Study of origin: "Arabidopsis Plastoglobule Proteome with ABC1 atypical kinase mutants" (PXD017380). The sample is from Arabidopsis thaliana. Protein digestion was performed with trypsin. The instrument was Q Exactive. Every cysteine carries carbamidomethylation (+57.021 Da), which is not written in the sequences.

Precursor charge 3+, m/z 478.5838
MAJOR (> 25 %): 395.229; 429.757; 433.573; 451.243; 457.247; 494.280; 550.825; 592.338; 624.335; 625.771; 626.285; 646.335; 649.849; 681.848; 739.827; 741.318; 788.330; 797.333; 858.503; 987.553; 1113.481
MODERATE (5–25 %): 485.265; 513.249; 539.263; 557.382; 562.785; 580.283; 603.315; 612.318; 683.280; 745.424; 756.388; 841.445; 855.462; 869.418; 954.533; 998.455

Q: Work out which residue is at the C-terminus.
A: That is lysine (K).

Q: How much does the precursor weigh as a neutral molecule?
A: 1432.730 Da, the result of (m/z minus 1.00728) times 3.

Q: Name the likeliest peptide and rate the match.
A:
1) ADM[Oxidation]LELDREVVK (99%)

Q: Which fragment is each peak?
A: 429.757 y7^2+, 457.247 parent-CH4SO^3+, 485.265 y8-H2O^2+, 494.280 y8^2+, 550.825 y9^2+, 592.338 y10-CH4SO^2+, 624.335 y10^2+, 681.848 y11^2+, 745.424 y6, 858.503 y7, 987.553 y8